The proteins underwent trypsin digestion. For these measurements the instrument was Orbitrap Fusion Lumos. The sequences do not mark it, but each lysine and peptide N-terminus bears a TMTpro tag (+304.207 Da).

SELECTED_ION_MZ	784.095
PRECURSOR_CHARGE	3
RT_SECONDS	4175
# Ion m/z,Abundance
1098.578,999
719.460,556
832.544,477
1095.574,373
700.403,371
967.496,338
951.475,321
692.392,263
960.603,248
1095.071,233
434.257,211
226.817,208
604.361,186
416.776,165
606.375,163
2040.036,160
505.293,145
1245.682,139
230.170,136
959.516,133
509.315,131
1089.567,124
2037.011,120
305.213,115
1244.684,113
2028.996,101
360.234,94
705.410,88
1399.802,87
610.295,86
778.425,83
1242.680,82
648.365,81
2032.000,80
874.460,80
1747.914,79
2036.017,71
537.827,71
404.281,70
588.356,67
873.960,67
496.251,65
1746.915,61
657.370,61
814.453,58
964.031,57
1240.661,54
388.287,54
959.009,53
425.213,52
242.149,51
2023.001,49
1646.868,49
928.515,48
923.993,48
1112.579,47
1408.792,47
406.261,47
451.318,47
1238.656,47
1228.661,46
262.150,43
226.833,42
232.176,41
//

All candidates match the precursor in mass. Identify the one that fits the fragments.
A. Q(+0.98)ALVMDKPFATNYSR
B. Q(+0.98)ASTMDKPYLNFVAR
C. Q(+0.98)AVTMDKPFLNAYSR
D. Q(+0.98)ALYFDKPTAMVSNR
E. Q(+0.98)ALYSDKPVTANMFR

C, namely Q(+0.98)AVTMDKPFLNAYSR. b and y ion matches: 5 for A, 3 for B, 17 for C, 4 for D and 3 for E.

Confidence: confident, 99%
Ions assigned: 262.150 y2; 305.213 tag ion; 406.261 a1; 425.213 y3; 434.257 b1; 496.251 y4; 505.293 b2; 604.361 b3; 610.295 y5; 692.392 b7²⁺; 700.403 y9²⁺; 705.410 b4; 778.425 precursor-NH3³⁺; 814.453 b9²⁺; 873.960 y12²⁺; 874.460 y12²⁺+i; 951.475 b6; 959.009 y14²⁺; 967.496 y8; 1399.802 y9; 1746.915 y12; 1747.914 y12+i